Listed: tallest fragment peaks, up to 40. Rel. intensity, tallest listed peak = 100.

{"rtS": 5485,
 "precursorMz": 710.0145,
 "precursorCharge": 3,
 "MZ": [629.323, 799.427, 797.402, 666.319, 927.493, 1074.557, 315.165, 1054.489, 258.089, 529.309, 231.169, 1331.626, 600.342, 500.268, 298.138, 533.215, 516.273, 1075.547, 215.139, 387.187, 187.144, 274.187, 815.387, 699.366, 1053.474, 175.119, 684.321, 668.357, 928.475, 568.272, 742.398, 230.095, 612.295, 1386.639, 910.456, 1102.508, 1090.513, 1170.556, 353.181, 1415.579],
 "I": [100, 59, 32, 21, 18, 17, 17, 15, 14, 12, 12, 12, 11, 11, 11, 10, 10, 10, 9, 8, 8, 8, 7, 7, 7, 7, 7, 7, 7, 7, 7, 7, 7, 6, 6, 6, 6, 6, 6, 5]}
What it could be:
- ITGLDPAEPC[Carbamidomethyl]FQGLPEEVR [fairly confident, 90%]
Error: -4.2 ppm | Bonds covered: 11 of 18 | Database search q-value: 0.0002 | Stretches of unproven order: I1-T2, G3-D5, P6-A7, P9-C10, P15-E17
Peaks accounted for: y1 175.119 | a2 187.144 | b2 215.139 | internal PC[Carbamidomethyl]-CO 230.095 | internal PC[Carbamidomethyl] 258.089 | y2 274.187 | internal PAE 298.138 | y5++ 315.165 | internal TGLD 387.187 | b5 500.268 | internal PC[Carbamidomethyl]FQ 533.215 | y5-NH3 612.295 | y5 629.323 | y11++ 666.319 | b7 668.357 | y6 742.398 | b8 797.402 | y7 799.427 | y8-NH3 910.456 | y8 927.493 | b10 1054.489 | y9 1074.557 | y11 1331.626 | b13 1386.639

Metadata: Experimental condition: strain: C57BL/6J; material: feces; treatment: 20% casein protein diet. Cleavage enzyme: trypsin. Instrument: Q Exactive HF, HCD.